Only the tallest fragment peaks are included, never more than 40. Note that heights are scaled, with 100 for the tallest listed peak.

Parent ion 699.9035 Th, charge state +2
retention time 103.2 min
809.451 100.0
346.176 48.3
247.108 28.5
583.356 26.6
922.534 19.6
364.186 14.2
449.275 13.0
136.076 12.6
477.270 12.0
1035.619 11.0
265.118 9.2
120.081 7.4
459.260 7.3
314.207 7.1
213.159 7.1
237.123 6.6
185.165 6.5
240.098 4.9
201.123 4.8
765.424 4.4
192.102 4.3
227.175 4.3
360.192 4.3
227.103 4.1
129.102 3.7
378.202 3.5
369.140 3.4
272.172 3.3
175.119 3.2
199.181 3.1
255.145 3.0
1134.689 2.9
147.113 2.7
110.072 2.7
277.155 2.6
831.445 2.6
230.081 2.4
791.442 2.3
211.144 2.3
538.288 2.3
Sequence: YTVIIPEPLTPR
Posterior probability: 0.99
Modifications: none
Calculated monoisotopic mass: 1397.7919 Da
Precursor mass error: +0.4 ppm
Matched intensity: 88%
Backbone bonds with an ion: 7 of 11
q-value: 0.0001
Residues the ladder does not order: Y1-T2, P6-E7, P8-T10
Annotation: 175.119 (y1) | 272.172 (y2) | 583.356 (y5) | 809.451 (y7) | 922.534 (y8) | 1035.619 (y9) | 1134.689 (y10) | 265.118 (b2) | 364.186 (b3) | 477.270 (b4) | 255.145 (y2-NH3) | 791.442 (y7-H2O) | 247.108 (b2-H2O) | 346.176 (b3-H2O) | 459.260 (b4-H2O) | 237.123 (a2) | 449.275 (a4) | 185.165 (internal-VI-CO) | 199.181 (internal-II-CO) | 201.123 (internal-TV) | 211.144 (internal-IP) | 213.159 (internal-VI) | 227.103 (internal-PE) | 227.175 (internal-II) | 314.207 (internal-TVI) | 538.288 (internal-PEPLT) | 136.076 (Imm-Y)

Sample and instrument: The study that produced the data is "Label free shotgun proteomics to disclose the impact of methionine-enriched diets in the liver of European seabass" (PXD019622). The sample was sourced from Dicentrarchus labrax. The sample: material: liver; time: 85 days of feeding. enzyme=trypsin. The spectra were recorded on Q Exactive.